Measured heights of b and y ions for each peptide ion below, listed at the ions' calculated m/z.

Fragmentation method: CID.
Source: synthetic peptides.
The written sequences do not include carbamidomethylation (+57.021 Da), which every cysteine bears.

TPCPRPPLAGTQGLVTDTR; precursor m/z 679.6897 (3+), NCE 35
199.108 1 b2
276.167 54 y2
296.158 1 y5++
355.176 1 b6++
359.138 3 b3
381.211 2 y7++
391.194 7 y3
445.241 5 y8++
456.191 1 b4
460.245 5 b8++
492.241 34 y4
495.763 10 b9++
495.764 10 y9++
524.274 6 b10++
524.275 6 y10++
559.794 4 y11++
574.798 17 b11++
591.310 49 y5
612.292 9 b5
616.336 8 y12++
638.827 55 b12++
664.862 7 y13++
667.338 20 b13++
704.394 22 y6
709.345 6 b6
713.388 9 y14++
723.880 41 b14++
761.415 76 y7
773.414 39 b15++
791.439 5 y15++
806.398 2 b7
839.965 67 y16++
881.451 100 b17++
889.474 19 y8
919.981 30 y17++
931.975 2 b18++
968.507 5 y18++
990.519 16 b9
990.521 16 y9
1047.540 11 b10
1047.543 11 y10
1118.580 2 y11
1148.588 7 b11
1231.664 1 y12
1333.668 1 b13

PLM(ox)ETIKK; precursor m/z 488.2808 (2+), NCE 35
147.113 18 y1
211.144 26 b2
245.173 5 y4++
275.208 14 y2
309.695 1 y5++
383.212 16 y6++
388.292 11 y3
415.228 30 b7++
439.754 43 y7++
487.222 1 b4
588.270 24 b5
618.382 27 y5
701.354 77 b6
765.417 100 y6
829.449 47 b7
878.502 15 y7

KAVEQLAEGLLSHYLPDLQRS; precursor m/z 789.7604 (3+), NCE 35
252.150 1 y4++
262.151 1 y2
299.208 2 b3
335.200 1 b6++
358.190 1 y6++
390.210 2 y3
428.250 2 b4
435.240 1 b8++
463.751 1 b9++
496.264 1 y8++
503.294 41 y4
520.293 1 b10++
556.309 3 b5
564.793 16 y9++
576.835 1 b11++
608.309 9 y10++
618.321 3 y5
620.351 2 b12++
664.852 7 y11++
669.393 7 b6
688.880 24 b13++
715.373 100 y6
721.394 3 y12++
740.430 6 b7
749.904 18 y13++
770.412 45 b14++
814.426 6 y14++
826.954 49 b15++
828.457 66 y7
849.944 23 y15++
869.473 8 b8
875.480 2 b16++
906.486 19 y16++
926.494 6 b9
932.994 27 b17++
970.515 17 y17++
989.536 3 b18++
991.521 47 y8
1035.037 27 y18++
1039.578 12 b10
1053.565 3 b19++
1084.571 39 y19++
1120.089 54 y20++
1128.580 14 y9
1131.616 1 b20++
1152.662 12 b11
1215.612 10 y10
1239.694 14 b12
1328.696 2 y11
1376.753 1 b13
1441.780 1 y12
1498.801 1 y13
1539.817 1 b14
1627.844 1 y14
1652.901 1 b15
1698.881 1 y15
1811.965 1 y16
1978.064 1 b18

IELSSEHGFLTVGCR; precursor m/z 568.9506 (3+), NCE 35
175.119 1 y1
243.134 10 b2
246.123 1 y4++
296.647 1 y5++
335.150 1 y2
353.189 1 y6++
356.218 1 b3
392.171 8 y3
398.695 1 b7++
426.723 1 y7++
427.206 1 b8++
443.250 1 b4
455.234 1 y8++
491.239 5 y4
500.740 2 b9++
523.764 1 y9++
530.282 1 b5
557.282 6 b10++
588.285 1 y10++
592.287 7 y5
607.806 3 b11++
631.801 3 y11++
657.340 3 b12++
659.325 1 b6
675.317 18 y12++
685.851 1 b13++
705.371 3 y6
731.859 100 y13++
765.867 1 b14++
796.380 14 y14++
796.384 14 b7
852.440 1 y7
853.405 1 b8
909.461 1 y8
1000.473 2 b9
1046.520 1 y9
1113.557 1 b10
1175.563 1 y10
1214.605 1 b11
1262.595 1 y11
1313.674 1 b12

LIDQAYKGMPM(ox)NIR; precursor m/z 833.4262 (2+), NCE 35
288.203 2 y2
342.202 9 b3
402.246 4 y3
445.243 2 b8++
470.261 3 b4
481.749 4 y8++
541.298 28 b5
549.281 4 y4
559.289 2 b10++
563.281 7 y9++
598.799 6 y10++
646.334 100 y5
662.829 71 y11++
689.828 3 b12++
704.361 48 b6
720.342 62 y12++
746.370 10 b13++
777.375 51 y6
834.396 1 y7
889.478 18 b8
962.491 79 y8
1020.518 80 b9
1117.571 4 b10
1125.554 62 y9
1196.591 26 y10
1264.606 2 b11
1324.650 2 y11
1378.649 4 b12
1439.677 6 y12
1491.733 11 b13

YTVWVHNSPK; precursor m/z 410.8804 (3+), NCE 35
147.113 1 y1
166.102 1 y3++
223.124 1 y4++
244.166 1 y2
265.118 13 b2
291.653 1 y5++
331.198 1 y3
341.188 2 y6++
364.187 1 b3
393.700 2 b6++
434.227 13 y7++
445.241 2 y4
483.761 100 y8++
494.238 1 b8++
534.285 43 y9++
542.764 1 b9++
550.266 1 b4
582.299 2 y5
649.334 1 b5
681.368 3 y6
786.393 1 b6
867.447 1 y7
987.468 1 b8